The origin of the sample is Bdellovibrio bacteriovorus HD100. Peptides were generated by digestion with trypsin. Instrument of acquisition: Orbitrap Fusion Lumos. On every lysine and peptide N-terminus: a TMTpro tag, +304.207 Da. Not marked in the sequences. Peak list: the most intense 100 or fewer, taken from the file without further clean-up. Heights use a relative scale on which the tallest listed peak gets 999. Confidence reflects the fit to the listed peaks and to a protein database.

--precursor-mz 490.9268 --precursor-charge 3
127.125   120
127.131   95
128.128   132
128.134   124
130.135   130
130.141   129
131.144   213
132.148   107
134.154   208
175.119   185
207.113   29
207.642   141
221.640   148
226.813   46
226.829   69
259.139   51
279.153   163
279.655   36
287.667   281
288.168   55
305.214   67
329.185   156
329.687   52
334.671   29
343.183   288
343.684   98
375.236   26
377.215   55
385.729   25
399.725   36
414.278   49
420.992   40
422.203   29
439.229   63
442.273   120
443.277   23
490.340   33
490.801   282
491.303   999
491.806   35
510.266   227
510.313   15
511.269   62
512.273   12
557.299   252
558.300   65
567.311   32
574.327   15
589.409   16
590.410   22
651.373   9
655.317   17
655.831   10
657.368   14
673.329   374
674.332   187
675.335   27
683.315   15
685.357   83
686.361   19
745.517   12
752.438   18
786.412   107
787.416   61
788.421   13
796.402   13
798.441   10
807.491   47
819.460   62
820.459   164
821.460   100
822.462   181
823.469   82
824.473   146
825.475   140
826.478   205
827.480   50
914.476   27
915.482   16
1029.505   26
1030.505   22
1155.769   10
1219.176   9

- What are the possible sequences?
  HDQIYAYTR (very strong, 99%)

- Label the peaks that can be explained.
  127.125 reporter ion | 127.131 reporter ion | 128.128 reporter ion | 128.134 reporter ion | 130.135 reporter ion | 130.141 reporter ion | 131.144 reporter ion | 132.148 reporter ion | 134.154 reporter ion | 175.119 y1 | 221.640 b1(2+) | 259.139 y2-NH3 | 279.153 b2(2+) | 279.655 b2(2+) M+1 | 305.214 whole tag | 334.671 b3-NH3(2+) | 343.183 b3(2+) | 343.684 b3(2+) M+1 | 399.725 b4(2+) | 414.278 a1 | 422.203 y3-NH3 | 439.229 y3 | 442.273 b1 | 443.277 b1 M+1 | 510.266 y4 | 511.269 y4 M+1 | 512.273 y4 M+2 | 557.299 b2 | 558.300 b2 M+1 | 655.317 y5-H2O | 657.368 a3 | 673.329 y5 | 674.332 y5 M+1 | 675.335 y5 M+2 | 685.357 b3 | 686.361 b3 M+1 | 786.412 y6 | 787.416 y6 M+1 | 788.421 y6 M+2 | 798.441 b4 | 914.476 y7 | 915.482 y7 M+1 | 1029.505 y8 | 1030.505 y8 M+1

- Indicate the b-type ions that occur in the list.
  b1, b2, b3 and b4.

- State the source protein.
  Alpha-amylase (malA, Q6MKU9), residues 488 to 496.

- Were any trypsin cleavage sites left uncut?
  None.